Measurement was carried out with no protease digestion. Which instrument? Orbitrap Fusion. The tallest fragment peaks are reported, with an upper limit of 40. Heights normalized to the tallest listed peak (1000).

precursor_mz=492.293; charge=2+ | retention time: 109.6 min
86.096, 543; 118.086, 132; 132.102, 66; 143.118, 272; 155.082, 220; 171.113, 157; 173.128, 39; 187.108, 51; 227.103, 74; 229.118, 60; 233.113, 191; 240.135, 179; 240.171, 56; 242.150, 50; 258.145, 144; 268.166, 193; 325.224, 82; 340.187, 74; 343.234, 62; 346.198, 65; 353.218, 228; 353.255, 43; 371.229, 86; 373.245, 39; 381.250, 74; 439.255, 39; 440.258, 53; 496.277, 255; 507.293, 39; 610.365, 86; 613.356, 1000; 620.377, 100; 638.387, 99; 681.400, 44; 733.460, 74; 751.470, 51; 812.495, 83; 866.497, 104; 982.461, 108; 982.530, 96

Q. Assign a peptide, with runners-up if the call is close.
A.
1. GLSIPGILDV [0.99]

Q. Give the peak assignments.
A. 86.096 imm(L/I); 118.086 y1; 143.118 a2; 155.082 internal PG; 171.113 b2; 229.118 internal LD; 233.113 y2; 240.135 b3-18; 258.145 b3; 268.166 internal IPG; 343.234 a4; 346.198 y3; 353.218 b4-18; 371.229 b4; 381.250 internal IPGI; 496.277 internal PGILD; 507.293 b6-18; 613.356 y6; 620.377 b7-18; 638.387 b7; 733.460 b8-18; 751.470 b8; 866.497 b9

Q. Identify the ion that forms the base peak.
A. That peak, m/z 613.356, is y6: the last 6 residues (PGILDV), charge 1+.